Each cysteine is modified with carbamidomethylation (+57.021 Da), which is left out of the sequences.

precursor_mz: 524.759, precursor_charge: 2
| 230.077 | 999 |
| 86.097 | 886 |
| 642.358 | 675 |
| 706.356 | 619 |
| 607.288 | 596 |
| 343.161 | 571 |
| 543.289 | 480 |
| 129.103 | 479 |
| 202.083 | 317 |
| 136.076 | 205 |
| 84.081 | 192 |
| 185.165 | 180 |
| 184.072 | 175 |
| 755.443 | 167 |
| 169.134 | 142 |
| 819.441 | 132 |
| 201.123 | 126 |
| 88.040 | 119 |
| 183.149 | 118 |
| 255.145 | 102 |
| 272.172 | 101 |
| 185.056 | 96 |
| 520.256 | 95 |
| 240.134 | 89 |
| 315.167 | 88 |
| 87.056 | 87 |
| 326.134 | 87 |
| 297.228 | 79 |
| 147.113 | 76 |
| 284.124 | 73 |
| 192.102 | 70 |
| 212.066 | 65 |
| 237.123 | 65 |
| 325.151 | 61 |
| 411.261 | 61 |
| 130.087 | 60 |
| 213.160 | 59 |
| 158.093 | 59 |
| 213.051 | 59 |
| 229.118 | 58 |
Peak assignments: y2 272.172 | y4 520.256 | y5 607.288 | y6 706.356 | y7 819.441 | b2 230.077 | b3 343.161 | y1-NH3 158.093 | y2-NH3 255.145 | y5-CH4SO 543.289 | y6-CH4SO 642.358 | y7-CH4SO 755.443 | b2-H2O 212.066 | b2-NH3 213.051 | b3-H2O 325.151 | b3-NH3 326.134 | a1 87.056 | a2 202.083 | a3 315.167 | int(IV-CO) 185.165 | int(DI-CO) 201.123 | int(IV) 213.160 | int(DI) 229.118 | imm. L/I 86.097 | imm. D 88.040
Top hit: NDIVSTM(+15.99)PR
Match probability: 99%
Chemical formula: C42H73N13O16S; Intensity explained: 77%; Cleavages seen: 5 of 8; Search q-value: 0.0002; Organism: Segatella baroniae

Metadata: The sample material stems from Segatella baroniae B14. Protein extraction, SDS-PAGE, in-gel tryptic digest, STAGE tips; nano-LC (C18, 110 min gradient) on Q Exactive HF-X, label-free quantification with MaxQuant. The sample: strain: B14; material: cells; medium: M2-B. Proteolysis: trypsin. Fragmentation | HCD.